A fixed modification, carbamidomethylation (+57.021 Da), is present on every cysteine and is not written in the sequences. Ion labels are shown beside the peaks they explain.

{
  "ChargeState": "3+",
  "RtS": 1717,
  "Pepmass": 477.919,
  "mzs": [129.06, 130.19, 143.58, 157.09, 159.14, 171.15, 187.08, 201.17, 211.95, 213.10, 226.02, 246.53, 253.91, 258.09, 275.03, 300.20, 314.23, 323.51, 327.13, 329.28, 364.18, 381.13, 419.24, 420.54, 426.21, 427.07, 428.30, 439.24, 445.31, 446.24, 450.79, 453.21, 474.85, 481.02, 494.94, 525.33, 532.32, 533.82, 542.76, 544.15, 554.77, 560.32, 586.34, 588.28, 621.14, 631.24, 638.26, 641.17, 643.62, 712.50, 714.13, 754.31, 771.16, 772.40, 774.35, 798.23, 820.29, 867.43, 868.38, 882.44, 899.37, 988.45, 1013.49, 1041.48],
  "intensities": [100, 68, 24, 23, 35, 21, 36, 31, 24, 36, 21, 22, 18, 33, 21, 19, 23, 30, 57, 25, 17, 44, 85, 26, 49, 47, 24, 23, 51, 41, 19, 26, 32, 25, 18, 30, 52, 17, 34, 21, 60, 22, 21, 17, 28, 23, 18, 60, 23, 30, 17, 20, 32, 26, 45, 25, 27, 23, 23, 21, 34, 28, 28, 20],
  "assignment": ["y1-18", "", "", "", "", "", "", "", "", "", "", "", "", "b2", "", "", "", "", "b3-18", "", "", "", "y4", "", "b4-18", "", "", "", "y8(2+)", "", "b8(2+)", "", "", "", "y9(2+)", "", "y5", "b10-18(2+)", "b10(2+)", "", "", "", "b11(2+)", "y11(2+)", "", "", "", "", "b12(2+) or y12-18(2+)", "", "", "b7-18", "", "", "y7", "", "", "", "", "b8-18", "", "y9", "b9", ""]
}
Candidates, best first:
1. QESVVDNKLASNK: 0.99
Share of listed intensity explained: 36% | Bond coverage: 8 of 12 | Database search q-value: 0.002 | Organism: Chlamydomonas reinhardtii | Precursor neutral mass: 1430.735 Da

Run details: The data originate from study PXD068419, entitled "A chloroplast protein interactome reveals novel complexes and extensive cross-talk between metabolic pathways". Biological source: Chlamydomonas reinhardtii. Enzymatic digestion was performed using trypsin. Data were collected on Orbitrap Fusion Lumos. Expect fragment mass errors of up to 0.5 m/z.